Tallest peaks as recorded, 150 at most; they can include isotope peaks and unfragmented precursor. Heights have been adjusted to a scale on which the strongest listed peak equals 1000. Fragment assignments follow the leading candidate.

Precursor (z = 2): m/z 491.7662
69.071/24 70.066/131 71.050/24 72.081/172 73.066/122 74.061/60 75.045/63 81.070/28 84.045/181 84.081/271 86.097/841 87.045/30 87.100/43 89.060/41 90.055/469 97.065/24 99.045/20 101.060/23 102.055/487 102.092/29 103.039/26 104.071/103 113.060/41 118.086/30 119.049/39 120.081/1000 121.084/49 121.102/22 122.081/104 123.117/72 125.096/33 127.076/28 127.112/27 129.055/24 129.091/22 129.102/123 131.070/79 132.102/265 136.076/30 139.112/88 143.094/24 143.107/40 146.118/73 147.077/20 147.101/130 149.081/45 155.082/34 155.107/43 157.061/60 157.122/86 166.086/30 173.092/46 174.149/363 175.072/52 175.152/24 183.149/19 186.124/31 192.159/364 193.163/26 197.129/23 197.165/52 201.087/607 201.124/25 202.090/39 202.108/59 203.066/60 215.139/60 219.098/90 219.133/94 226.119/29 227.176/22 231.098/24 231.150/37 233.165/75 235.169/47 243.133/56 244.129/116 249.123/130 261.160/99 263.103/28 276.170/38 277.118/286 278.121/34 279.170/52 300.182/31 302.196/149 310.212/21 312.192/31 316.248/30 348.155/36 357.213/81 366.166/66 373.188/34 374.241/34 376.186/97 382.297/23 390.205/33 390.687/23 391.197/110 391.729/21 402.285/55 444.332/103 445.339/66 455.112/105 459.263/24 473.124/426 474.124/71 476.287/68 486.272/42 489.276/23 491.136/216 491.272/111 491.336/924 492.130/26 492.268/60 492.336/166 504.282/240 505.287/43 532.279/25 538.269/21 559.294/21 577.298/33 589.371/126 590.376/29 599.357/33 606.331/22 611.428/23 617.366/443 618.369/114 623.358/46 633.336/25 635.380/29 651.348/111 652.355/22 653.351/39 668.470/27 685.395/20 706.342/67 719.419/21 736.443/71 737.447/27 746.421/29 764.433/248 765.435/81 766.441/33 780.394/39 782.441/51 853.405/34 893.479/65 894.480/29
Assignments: immonium F 120.081, immonium L/I 86.097, y2-H2O 201.087, immonium E 102.055, y1 90.055, b5 617.366, immonium K-NH3 84.081, b6 764.433, b4 504.282, immonium E-H2O 84.045, a5 589.371, b2 244.129, b5 isotope 618.369, b3 391.197, int. DFI 376.186, y2 219.098, b6 isotope 765.435, a6 736.443, a4 476.287, y3 366.166, b7 893.479, immonium F isotope 121.084, b4 isotope 505.287, immonium L/I isotope 87.100, b4-H2O 486.272, y2-H2O isotope 202.090, y3-H2O 348.155, b3-H2O 373.188, int. FII 374.241, b5-H2O 599.357, b6 2nd isotope 766.441, int. IFE 390.205, b5-H2O++ 300.182, a5 isotope 590.376, b2-H2O 226.119, b6-H2O 746.421, b7 isotope 894.480, a6 isotope 737.447
Call: KDFIIFEA - near certain
Modifications: none | Elemental formula: C48H71N9O13 | Monoisotopic mass: 981.5171 Da | Cleavages seen: 6 of 7 | Stretches of unproven order: K1-D2

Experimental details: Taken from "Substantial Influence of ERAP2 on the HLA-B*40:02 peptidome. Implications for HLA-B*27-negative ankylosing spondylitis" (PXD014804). Sample species: Homo sapiens. Sample details: strain: HMy2.C1R transfected with HLA-B*40:02; material: B lymphoblastoid cells; extract: HLA class I-bound peptides (W6/32 immunoaffinity, acid elution). Prep note: protease digestion skipped. The peptide ions were fragmented by HCD; the mass spectrometer was Q Exactive.